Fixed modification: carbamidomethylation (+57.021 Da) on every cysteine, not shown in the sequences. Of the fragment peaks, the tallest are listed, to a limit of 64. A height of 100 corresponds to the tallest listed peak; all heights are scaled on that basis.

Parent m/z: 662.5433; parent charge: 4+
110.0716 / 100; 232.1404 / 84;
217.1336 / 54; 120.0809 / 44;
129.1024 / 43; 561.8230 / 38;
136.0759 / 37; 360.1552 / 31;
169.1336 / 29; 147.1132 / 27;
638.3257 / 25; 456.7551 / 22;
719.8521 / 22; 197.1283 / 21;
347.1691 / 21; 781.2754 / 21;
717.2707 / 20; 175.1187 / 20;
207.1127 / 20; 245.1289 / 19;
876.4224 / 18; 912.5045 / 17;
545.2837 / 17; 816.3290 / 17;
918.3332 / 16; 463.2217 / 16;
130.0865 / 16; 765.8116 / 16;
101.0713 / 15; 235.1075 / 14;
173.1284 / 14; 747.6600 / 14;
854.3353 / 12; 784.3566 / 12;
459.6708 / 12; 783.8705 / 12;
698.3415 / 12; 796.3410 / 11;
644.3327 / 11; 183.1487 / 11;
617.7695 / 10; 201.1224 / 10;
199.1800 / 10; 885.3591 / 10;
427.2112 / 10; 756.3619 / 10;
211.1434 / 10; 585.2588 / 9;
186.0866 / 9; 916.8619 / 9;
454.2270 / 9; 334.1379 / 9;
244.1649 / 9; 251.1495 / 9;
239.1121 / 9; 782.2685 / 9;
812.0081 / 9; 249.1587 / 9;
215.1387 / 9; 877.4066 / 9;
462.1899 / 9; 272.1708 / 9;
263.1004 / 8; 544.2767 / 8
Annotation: y1 (175.1187); y2 (232.1404); y3 (347.1691); y4 (462.1899); y7 (781.2754); y8 (918.3332); y8++ (459.6708); y17++ (916.8619); b2 (197.1283); y8-CH4SO (854.3353); a2 (169.1336); internal-FDA (334.1379); internal-PFD (360.1552); imm(Q) (101.0713); imm(H) (110.0716); imm(F) (120.0809)
Best match: VPFDAATLHTSTAM(ox)AAQHGM(ox)DDDGR
How sure: 0.90
Also possible: none close
Precursor error: +0.1 ppm | Explained intensity: 38% | Backbone bonds with an ion: 8 of 24 | Organism: Bos taurus | Observed mass: 2646.144 Da | Order not fixed by the main ion series: V1-P2, F3-L8, H9-Q17, G19-D21

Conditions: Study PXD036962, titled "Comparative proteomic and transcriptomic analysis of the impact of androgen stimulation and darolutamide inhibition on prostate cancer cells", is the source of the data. Sample origin: Homo sapiens. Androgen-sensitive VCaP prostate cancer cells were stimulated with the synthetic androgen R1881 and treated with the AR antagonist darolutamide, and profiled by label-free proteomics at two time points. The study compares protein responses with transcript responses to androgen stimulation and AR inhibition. Digested with trypsin. The mass spectrometer used was Q Exactive Plus, with HCD as the fragmentation method.